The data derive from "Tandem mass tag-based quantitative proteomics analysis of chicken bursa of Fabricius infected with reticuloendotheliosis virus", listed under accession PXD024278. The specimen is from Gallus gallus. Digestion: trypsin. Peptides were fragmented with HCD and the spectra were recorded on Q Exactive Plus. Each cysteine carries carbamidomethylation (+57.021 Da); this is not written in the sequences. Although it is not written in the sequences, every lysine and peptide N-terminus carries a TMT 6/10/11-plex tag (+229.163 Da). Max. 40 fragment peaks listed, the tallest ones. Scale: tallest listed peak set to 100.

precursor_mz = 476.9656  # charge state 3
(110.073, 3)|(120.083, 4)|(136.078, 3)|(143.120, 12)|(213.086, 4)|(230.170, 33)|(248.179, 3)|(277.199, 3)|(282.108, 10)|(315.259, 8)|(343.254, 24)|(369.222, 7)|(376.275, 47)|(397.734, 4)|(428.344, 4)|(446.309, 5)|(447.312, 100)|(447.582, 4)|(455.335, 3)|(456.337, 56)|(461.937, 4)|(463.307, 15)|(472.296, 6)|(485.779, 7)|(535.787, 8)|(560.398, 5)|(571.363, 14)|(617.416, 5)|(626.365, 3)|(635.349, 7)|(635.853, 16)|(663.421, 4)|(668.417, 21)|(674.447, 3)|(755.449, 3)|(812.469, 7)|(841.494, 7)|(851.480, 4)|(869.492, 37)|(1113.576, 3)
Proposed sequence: ILPDSGGIAK - secure, 99%
Theoretical neutral mass: 1427.8754 Da; Precursor mass error: -0.3 ppm; Share of listed intensity explained: 71%; Backbone bonds with an ion: 8 of 9; Protein match: CCR4-NOT transcription complex subunit 1 (CNOT1, A0A8V0ZE30); Location: 239-248; Measured neutral mass: 1427.875 Da; Stretches of unproven order: P3-D4
Ion assignments:
- y1, 376.275
- y2, 447.312
- y3, 560.398
- y4, 617.416
- b1, 343.254
- b2, 456.337
- b4, 668.417
- b5, 755.449
- b6, 812.469
- b7, 869.492
- b7-H2O, 851.480
- a1, 315.259
- a2, 428.344
- a7, 841.494
- internal PD, 213.086
- intact tag, 230.170